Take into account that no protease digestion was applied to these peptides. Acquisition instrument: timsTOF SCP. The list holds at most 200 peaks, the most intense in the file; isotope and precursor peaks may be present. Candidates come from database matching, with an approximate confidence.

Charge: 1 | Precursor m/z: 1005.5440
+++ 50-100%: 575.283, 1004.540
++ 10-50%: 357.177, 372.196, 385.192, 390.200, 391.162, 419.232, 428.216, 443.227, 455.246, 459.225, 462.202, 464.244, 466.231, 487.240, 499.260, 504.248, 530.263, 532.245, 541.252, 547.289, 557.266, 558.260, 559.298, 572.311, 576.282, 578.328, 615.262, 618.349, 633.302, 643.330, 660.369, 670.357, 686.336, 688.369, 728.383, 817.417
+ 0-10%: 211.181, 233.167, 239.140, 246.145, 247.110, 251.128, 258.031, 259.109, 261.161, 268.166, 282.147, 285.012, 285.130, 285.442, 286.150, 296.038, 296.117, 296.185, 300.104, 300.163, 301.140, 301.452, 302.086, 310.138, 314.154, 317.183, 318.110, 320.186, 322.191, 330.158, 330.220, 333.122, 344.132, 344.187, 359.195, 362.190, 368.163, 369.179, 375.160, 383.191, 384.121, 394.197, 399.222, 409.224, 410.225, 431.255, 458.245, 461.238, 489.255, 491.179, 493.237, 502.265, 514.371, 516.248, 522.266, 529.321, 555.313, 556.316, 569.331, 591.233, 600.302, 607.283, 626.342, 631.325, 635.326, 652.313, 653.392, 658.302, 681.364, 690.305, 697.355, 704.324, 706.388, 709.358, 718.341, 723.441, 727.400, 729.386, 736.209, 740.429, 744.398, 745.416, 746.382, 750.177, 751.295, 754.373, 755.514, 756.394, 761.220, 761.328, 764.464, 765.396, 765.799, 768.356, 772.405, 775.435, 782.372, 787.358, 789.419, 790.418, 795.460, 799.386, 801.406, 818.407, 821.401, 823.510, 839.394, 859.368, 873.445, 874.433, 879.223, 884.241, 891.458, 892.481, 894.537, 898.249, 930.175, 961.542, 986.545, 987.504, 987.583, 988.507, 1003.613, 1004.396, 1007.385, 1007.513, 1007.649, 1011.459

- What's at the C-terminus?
  That is leucine or isoleucine (L/I).

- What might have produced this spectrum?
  {"ALDQFLEGI": 0.99}

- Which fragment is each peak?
  575.283 (b5); 547.289 (a5); 428.216 (b4); 391.162 (int DQF); 558.260 (b5-17); 504.248 (int LDQF); 688.369 (b6); 670.357 (b6-18); 578.328 (y5); 660.369 (a6); 372.196 (int FLE-18); 557.266 (b5-18); 576.282 (b5 isotope); 357.177 (int LDQ); 817.417 (b7); 390.200 (int FLE); 300.163 (b3); 706.388 (y6); 874.433 (b8); 431.255 (y4); 988.507 (precursor-17); 987.504 (precursor-18); 799.386 (b7-18); 821.401 (y7); 789.419 (a7); 818.407 (b7 isotope)

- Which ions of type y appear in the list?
  y4, y5, y6 and y7.

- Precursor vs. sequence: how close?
  The computed m/z is 1005.5251; the error is therefore +18.8 ppm.

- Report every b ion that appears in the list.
  b3, b4, b5, b6, b7 and b8.

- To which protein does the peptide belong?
  NFX1-type zinc finger-containing protein 1 (ZNFX1, Q9P2E3), residues 661 to 669.